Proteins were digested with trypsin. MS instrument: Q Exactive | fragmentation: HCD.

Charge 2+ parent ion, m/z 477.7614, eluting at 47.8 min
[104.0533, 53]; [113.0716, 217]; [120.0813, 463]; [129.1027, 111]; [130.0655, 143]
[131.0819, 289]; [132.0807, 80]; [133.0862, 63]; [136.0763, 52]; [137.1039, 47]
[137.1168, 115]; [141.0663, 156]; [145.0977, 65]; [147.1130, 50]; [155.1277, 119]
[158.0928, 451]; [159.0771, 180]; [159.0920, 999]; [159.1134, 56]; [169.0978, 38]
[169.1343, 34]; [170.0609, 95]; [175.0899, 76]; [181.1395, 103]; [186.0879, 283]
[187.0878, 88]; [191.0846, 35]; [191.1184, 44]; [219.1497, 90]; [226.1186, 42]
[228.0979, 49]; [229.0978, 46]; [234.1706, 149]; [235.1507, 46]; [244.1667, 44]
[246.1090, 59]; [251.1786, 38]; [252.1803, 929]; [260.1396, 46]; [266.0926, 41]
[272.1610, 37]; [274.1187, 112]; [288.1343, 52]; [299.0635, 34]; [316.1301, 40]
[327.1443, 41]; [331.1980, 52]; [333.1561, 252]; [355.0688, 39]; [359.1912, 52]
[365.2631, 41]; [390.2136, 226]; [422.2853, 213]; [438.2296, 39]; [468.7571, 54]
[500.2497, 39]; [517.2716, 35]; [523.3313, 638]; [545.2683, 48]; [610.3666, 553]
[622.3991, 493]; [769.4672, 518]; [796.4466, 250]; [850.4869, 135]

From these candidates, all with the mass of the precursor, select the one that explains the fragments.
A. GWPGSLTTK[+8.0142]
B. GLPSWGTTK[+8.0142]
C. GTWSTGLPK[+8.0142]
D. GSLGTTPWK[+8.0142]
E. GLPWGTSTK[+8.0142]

GTWSTGLPK[+8.0142], candidate C.

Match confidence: 0.99
What each peak is:
131.0819 a2
137.1168 y1-H2O
141.0663 b2-H2O
155.1277 y1
159.0771 b2
159.0920 imm W
228.0979 internal STG-H2O
234.1706 y2-H2O
235.1507 y2-NH3
246.1090 internal STG
252.1803 y2
260.1396 internal TW-CO
272.1610 internal TGL
274.1187 internal WS
288.1343 internal TW
327.1443 b3-H2O
359.1912 internal STGL
365.2631 y3
390.2136 y7-NH3^2+
422.2853 y4
468.7571 p-H2O^2+
523.3313 y5
610.3666 y6
796.4466 y7